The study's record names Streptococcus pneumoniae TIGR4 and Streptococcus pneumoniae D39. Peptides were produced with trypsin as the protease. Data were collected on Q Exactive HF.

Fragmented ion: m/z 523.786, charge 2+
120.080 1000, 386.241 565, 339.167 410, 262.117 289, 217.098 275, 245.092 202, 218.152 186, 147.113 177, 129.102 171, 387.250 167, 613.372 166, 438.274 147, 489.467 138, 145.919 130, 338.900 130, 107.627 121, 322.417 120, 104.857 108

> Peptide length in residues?
The peptide is 10 residues long.

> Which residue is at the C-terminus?
That is lysine (K).

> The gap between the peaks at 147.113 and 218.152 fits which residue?
Observed difference: 71.039. Matching residue: alanine (A). Residue mass: 71.037.

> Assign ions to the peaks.
147.11 = y1; 218.15 = y2; 386.24 = y4; 613.37 = y6; 262.12 = b2; 129.10 = y1-H2O; 245.09 = b2-NH3; 120.08 = immonium F

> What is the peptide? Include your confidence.
FNTANLPAAK [near certain, 99%]

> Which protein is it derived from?
Cell wall surface anchor family protein (SP_0463, A0A0H2UNM7, Streptococcus pneumoniae), residues 129 to 138.

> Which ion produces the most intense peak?
That peak, m/z 120.080, is immonium F: the immonium ion of phenylalanine.

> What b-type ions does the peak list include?
b2.